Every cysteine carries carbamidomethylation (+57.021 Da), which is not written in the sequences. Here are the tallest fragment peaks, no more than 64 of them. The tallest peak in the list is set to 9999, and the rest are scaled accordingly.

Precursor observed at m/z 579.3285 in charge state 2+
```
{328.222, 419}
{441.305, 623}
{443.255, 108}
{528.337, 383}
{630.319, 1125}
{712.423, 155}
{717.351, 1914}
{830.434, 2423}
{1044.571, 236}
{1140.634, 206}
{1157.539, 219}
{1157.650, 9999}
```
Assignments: 630.319: y6 | 717.351: y7 | 830.434: y8 | 1044.571: y9 | 328.222: b2 | 441.305: b3 | 528.337: b4 | 712.423: b6 | 1157.650: parent
Call: LK[+86.0368]LSPSPSSR (confidence 0.90)
Mods: hydroxyisobutyrylation on K2; Theoretical neutral mass: 1156.6452 Da; Precursor mass error: -2.4 ppm; Explained intensity: 97%; Precursor neutral mass: 1156.642 Da

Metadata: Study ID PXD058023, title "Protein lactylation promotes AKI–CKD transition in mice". Taxon: Mus musculus. Proteolysis was carried out with trypsin. These spectra were measured on timsTOF Pro. Charge deconvolution was applied to those fragments whose charge was readable.